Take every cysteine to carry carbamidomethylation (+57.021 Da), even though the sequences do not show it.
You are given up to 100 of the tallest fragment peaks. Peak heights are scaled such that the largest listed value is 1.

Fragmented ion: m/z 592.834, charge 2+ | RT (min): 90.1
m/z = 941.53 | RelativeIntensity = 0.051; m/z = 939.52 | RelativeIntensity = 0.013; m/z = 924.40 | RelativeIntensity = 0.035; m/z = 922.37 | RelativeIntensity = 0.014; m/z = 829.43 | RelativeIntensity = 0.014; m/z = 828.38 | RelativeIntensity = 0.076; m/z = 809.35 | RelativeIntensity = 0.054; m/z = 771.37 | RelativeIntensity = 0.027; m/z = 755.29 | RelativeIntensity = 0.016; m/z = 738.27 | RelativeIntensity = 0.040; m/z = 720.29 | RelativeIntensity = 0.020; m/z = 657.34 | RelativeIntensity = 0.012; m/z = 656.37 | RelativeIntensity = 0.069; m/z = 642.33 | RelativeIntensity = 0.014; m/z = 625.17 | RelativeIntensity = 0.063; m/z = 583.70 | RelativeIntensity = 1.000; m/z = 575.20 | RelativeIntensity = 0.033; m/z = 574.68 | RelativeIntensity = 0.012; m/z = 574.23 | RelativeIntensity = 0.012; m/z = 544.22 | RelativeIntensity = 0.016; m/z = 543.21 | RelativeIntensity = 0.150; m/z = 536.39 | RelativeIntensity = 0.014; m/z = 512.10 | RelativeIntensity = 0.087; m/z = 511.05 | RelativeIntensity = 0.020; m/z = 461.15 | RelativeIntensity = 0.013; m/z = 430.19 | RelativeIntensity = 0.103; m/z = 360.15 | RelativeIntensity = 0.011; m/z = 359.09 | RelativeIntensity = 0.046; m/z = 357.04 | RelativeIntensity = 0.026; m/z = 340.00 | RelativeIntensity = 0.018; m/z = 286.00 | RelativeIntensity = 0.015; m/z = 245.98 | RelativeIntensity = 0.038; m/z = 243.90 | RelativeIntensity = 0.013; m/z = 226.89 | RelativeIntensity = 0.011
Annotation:
- y2, 245.98
- b3, 357.04
- y3, 359.09
- y3 13C, 360.15
- y4, 430.19
- b5-H2O, 511.05
- b5-NH3, 512.10
- y5, 543.21
- y5 13C, 544.22
- p-H2O^2, 583.70
- b6-NH3, 625.17
- y6, 656.37
- y6 13C, 657.34
- b7-NH3, 738.27
- b7, 755.29
- y7, 771.37
- b8-NH3, 809.35
- y8, 828.38
- y8 13C, 829.43
- y9-NH3, 924.40
- y9, 941.53
Leading candidate: QDLGDILALAR (65%); or QDLGDLLALAR (30%)
Mass alone cannot separate the I and L versions.
Neutral mass: 1183.653 Da

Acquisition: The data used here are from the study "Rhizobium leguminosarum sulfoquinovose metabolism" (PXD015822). Sample: Rhizobium cf. leguminosarum. Recorded for this sample: material: whole cell lysate; treatment: sulfoquinovose. The digesting enzyme was trypsin. The fragmentation method was CID, and the measurements were made on LTQ Orbitrap Elite. Fragment m/z values are accurate only to about 0.5.